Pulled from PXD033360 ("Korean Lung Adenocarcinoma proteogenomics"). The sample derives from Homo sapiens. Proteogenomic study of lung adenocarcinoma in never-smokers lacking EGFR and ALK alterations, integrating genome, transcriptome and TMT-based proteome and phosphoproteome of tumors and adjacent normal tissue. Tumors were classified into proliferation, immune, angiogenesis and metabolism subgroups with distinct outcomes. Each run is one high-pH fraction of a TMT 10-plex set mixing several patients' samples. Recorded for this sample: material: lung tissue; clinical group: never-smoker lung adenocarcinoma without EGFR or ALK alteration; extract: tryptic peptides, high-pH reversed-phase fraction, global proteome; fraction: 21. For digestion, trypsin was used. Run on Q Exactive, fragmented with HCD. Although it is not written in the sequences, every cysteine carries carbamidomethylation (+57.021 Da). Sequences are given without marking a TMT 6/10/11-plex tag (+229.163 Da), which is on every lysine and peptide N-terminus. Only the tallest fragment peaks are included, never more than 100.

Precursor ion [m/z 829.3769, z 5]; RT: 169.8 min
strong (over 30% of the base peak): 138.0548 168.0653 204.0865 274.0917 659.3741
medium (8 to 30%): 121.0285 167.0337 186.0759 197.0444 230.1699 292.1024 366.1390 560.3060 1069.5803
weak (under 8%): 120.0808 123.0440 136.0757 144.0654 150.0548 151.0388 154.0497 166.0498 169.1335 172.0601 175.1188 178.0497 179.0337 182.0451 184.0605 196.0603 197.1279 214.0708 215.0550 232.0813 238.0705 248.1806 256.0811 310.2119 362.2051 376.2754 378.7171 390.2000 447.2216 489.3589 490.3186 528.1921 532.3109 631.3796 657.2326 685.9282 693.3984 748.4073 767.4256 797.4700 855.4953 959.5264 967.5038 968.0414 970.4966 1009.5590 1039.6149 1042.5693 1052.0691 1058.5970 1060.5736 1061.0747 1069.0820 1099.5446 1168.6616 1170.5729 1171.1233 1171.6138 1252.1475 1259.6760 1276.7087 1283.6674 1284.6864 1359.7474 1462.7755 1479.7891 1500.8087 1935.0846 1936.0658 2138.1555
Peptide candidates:
1. CGLVPVLAENYNK plus an N-glycan near 2206 Da; its composition is open, taking the precursor as the M+2 isotope peak, very likely, 90%
Observed mass: 4141.848 Da
What each peak is: oxonium HexNAc fragment 138.0548 | oxonium HexNAc 204.0865 | oxonium HexNAc-2H2O 168.0653 | oxonium NeuAc-H2O 274.0917 | b4 659.3741 | oxonium HexHexNAc 366.1390 | Y1++ 1069.5803 | oxonium HexNAc-H2O 186.0759 | b3 560.3060 | cleaved tag 230.1699 | oxonium NeuAc 292.1024 | Y0++ 968.0414 | y1 376.2754 | oxonium HexNAc fragment 144.0654 | b6 855.4953 | b2 447.2216 | y9 1276.7087 | a3 532.3109 | a4 631.3796 | Y2++ 1171.1233 | Y immonium 136.0757 | b1 390.2000 | Y1 2138.1555 | oxonium Hex2HexNAc 528.1921 | y9-NH3 1259.6760 | y2 490.3186 | Y3++ 1252.1475 | internal VP 197.1279 | internal VP-CO 169.1335 | b9 1168.6616 | internal LVP 310.2119 | b8 1039.6149 | a1 362.2051 | y4 767.4256 | y6 967.5038 | oxonium HexHexNAcNeuAc 657.2326 | Y0 1935.0846